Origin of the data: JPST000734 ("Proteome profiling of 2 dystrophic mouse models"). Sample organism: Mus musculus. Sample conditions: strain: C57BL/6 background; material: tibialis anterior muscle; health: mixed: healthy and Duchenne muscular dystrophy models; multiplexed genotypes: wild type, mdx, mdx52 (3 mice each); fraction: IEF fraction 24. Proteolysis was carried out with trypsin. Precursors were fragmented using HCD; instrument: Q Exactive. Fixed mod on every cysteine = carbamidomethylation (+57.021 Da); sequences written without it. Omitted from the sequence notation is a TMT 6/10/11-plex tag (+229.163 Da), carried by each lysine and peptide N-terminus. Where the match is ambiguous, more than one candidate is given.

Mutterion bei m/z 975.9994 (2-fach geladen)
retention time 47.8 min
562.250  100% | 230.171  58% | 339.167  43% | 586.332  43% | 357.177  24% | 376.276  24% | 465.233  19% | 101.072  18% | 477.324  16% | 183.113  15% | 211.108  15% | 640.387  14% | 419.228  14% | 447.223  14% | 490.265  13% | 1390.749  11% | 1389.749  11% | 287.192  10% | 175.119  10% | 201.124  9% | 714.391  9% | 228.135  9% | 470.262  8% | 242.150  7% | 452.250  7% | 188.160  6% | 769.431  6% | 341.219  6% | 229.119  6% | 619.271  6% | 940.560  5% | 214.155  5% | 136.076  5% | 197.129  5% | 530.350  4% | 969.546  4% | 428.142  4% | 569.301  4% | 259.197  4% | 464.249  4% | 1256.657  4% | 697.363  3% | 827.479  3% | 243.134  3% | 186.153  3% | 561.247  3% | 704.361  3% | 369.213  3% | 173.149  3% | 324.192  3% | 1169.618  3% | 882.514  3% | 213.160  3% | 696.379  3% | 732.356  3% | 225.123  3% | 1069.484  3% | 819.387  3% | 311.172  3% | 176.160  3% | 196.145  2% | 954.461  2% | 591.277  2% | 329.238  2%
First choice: GCN(deam)GLSYSLEYTK
Reliability: 99%
Modified residues: deamidation on N3
Formula: C80[13C]8H137N17[15N]2O28S
Precursor mass error: +1.7 ppm
Explained intensity: 47%
Bonds covered: 12 of 12
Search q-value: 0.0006
Order taken from the database: none
Peak identities:
  136.076 Imm-Y
  230.171 intact tag
  259.197 a1
  287.192 b1
  376.276 y1
  419.228 a2
  447.223 b2
  477.324 y2
  562.250 b3
  591.277 a4
  619.271 b4
  640.387 y3
  704.361 a5
  732.356 b5
  769.431 y4
  819.387 b6
  882.514 y5
  969.546 y6
  1069.484 b8
  1389.749 y10
  1390.749 y10 M+1